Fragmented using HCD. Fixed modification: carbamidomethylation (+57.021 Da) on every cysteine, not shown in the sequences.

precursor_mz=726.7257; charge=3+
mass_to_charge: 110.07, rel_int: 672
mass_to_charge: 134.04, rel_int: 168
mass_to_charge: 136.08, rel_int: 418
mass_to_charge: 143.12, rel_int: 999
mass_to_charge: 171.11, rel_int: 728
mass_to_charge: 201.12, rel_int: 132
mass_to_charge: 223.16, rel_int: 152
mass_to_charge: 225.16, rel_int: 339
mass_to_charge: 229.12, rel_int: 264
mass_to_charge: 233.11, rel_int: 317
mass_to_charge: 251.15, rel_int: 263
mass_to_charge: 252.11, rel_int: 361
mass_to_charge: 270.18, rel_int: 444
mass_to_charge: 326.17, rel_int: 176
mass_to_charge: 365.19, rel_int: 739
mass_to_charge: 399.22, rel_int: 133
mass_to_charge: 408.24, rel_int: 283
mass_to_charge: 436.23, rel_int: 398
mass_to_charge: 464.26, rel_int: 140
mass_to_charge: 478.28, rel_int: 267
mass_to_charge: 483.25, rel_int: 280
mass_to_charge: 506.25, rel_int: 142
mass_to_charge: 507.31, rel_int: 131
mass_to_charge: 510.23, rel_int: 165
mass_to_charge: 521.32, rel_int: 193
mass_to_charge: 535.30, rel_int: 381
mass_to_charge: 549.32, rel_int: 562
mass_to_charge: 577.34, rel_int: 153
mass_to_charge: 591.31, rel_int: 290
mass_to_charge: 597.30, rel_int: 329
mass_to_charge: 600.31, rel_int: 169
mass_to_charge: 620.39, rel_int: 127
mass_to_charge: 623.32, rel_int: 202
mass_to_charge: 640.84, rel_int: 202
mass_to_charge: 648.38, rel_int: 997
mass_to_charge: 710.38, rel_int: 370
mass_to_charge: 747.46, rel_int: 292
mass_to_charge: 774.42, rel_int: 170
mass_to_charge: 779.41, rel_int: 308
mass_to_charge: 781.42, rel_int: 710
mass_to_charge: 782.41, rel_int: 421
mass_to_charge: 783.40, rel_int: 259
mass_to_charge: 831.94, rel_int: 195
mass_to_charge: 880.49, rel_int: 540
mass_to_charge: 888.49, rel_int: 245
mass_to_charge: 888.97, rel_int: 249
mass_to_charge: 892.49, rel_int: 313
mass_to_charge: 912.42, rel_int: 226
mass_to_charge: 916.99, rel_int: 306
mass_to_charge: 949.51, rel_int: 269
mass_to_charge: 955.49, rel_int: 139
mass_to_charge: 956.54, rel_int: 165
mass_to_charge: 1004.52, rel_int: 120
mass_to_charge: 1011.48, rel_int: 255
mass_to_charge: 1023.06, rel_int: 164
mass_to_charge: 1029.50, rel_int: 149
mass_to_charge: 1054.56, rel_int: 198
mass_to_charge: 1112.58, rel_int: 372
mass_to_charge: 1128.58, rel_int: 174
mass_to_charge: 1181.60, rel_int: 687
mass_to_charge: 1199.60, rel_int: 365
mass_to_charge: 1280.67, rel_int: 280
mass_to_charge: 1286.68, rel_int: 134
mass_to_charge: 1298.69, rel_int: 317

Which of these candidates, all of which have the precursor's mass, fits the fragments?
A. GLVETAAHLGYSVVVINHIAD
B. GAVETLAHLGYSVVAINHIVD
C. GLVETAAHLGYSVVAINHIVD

C; GLVETAAHLGYSVVAINHIVD.

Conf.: secure, 99%
Explained peaks:
143.12: a2
365.19: int(INH)
171.11: b2
781.42: y7
1181.60: b12-H2O
110.07: Imm-H
880.49: y8
270.18: b3
136.08: Imm-Y
436.23: int(AINH)
1112.58: b11
710.38: y6
1199.60: b12
252.11: int(NH)
597.30: y5
1298.69: b13
233.11: y2
892.49: b9
779.41: b8
916.99: b18++
591.31: b12-H2O++
483.25: y4
1280.67: b13-H2O
949.51: b10
478.28: int(INHI)
229.12: int(VE)
251.15: int(HL)
640.84: b13-H2O++
600.31: b12++
134.04: y1
1023.06: b20++
223.16: int(HL-CO)
464.26: int(NHIV)
1286.68: y12
399.22: b4
201.12: int(VE-CO)
1004.52: y19++